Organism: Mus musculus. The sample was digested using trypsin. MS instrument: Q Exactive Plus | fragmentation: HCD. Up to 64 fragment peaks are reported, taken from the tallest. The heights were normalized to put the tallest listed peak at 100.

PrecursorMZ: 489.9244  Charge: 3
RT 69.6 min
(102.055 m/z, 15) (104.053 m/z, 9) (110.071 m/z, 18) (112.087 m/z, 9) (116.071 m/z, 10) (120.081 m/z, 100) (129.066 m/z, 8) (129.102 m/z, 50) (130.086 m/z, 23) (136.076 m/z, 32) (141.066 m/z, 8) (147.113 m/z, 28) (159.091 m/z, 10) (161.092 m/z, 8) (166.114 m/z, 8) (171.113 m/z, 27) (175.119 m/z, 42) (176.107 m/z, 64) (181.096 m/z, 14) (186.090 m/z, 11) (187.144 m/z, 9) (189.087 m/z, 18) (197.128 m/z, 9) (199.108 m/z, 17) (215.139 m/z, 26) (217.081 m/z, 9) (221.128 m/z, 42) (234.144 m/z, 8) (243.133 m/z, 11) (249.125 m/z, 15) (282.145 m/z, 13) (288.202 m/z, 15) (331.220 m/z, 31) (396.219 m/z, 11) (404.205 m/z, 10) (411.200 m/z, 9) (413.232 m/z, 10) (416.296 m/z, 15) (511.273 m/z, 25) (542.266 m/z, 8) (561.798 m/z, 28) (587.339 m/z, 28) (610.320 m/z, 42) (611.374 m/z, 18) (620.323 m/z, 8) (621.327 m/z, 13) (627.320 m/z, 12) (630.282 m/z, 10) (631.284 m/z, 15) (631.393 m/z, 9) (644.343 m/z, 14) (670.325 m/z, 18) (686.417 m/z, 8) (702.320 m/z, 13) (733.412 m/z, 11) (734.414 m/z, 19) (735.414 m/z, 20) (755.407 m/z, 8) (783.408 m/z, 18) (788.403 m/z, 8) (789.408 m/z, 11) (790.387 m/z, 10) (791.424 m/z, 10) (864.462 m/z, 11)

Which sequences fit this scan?
1. FTPTTIYPTDRR (99%)

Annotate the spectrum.
112.087 = imm R-NH3, 120.081 = imm F, 136.076 = imm Y, 166.114 = y2^2, 175.119 = y1, 221.128 = a2, 249.125 = b2, 331.220 = y2, 404.205 = y6^2, 511.273 = y8^2, 561.798 = y9^2, 610.320 = y10^2, 627.320 = y5-NH3, 644.343 = y5, 790.387 = y6-NH3

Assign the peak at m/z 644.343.
What appears at m/z 644.343 is y5, namely the last 5 residues (PTDRR), charge 1+.

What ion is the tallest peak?
The annotation at m/z 120.081 is imm F, which stands for the immonium ion of phenylalanine.

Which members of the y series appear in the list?
y1, y2, y5, y6, y8, y9 and y10.